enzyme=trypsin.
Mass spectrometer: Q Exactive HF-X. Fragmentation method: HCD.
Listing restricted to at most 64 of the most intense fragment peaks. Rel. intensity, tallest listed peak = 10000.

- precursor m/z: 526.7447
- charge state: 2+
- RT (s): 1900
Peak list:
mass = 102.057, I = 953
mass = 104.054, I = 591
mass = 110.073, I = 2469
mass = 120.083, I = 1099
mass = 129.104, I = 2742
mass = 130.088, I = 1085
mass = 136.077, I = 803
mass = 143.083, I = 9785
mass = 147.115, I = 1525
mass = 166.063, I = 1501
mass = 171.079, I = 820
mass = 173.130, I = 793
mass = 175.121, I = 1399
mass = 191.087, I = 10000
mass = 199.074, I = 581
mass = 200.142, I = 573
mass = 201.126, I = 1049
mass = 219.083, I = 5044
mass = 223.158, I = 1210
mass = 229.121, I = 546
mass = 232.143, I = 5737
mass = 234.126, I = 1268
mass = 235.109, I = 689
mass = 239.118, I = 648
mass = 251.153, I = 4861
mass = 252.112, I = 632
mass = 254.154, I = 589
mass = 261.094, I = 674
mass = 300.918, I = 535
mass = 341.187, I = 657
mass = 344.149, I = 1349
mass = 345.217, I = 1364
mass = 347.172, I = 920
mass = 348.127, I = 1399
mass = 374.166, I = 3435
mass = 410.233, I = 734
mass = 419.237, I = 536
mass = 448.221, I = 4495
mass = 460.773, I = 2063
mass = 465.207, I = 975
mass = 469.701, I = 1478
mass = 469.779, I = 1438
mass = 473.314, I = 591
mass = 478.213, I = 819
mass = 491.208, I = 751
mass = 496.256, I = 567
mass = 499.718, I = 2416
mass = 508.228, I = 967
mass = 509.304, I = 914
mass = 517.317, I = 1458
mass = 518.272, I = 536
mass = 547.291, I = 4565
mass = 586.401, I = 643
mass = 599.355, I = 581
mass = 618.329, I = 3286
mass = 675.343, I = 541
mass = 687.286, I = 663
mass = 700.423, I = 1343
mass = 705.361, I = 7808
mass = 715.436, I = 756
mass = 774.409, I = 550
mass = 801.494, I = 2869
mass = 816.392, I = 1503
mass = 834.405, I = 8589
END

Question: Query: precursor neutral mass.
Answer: A neutral mass of 1051.475 Da follows from (m/z − 1.00728) × 2.

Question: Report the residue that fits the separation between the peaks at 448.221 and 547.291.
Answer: Gap: 99.070 | Match: valine (V) | Residue mass: 99.068

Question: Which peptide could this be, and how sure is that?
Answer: SMESAVTN[+0.9840]GR
P(correct): 0.99

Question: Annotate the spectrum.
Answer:
| m/z | ion |
|---|---|
| 175.121 | y1 |
| 232.143 | y2 |
| 347.172 | y3 |
| 448.221 | y4 |
| 547.291 | y5 |
| 618.329 | y6 |
| 705.361 | y7 |
| 834.405 | y8 |
| 219.083 | b2 |
| 348.127 | b3 |
| 816.392 | y8-18 |
| 191.087 | a2 |
| 173.130 | VT-28 internal |
| 201.126 | VT internal |
| 261.094 | ME internal |
| 102.057 | immonium E |
| 104.054 | immonium M |

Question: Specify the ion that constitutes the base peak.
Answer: m/z 191.087 corresponds to a2, i.e. the first 2 residues (SM), charge 1+, minus CO.